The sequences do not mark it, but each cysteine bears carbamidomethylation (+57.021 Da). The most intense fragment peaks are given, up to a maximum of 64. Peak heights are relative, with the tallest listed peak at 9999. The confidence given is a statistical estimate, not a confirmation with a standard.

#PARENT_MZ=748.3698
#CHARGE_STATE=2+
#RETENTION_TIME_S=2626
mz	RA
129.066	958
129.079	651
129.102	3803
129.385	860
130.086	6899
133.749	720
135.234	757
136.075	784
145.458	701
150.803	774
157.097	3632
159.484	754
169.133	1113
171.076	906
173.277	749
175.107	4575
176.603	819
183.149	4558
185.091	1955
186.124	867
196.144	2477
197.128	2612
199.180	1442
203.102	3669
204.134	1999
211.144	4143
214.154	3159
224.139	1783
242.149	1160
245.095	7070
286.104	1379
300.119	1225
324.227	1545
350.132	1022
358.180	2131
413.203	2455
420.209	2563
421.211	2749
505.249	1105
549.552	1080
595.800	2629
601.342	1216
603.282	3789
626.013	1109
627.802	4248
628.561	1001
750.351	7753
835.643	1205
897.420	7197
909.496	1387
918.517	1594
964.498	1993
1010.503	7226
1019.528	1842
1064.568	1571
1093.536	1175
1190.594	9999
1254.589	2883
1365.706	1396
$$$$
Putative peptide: QLPM[Oxidation]LFFGGENAR
ID confidence: 0.90
PTMs: oxidation on M4
Calculated monoisotopic mass: 1494.7289 Da
Matched intensity: 39%
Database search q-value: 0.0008
Protein: Transcription factor jumonji, jmjC domain protein (Fjoh_0802, A5FLT2)
Species: Flavobacterium johnsoniae
Order taken from the database: Q1-L2, P3-M4, G8-R13
Peak annotations: 214.154 = a2; 224.139 = b2-H2O; 242.149 = b2; 358.180 = internal LPM[Oxidation]; 505.249 = internal PM[Oxidation]LF; 595.800 = y11-CH4SO++; 603.282 = y6; 627.802 = y11++; 750.351 = y7; 897.420 = y8; 1010.503 = y9; 1093.536 = y10-CH4SO; 1190.594 = y11-CH4SO; 1254.589 = y11

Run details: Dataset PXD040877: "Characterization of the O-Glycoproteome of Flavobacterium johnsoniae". Derived from Flavobacterium johnsoniae UW101. Cells fractionated into membrane, soluble and culture fluid; SDS-PAGE, 12 gel bands excised, in-gel trypsin digestion; label-free LC-MS/MS on Orbitrap Fusion Lumos. Digestion: trypsin. Instrument used: Orbitrap Fusion Lumos.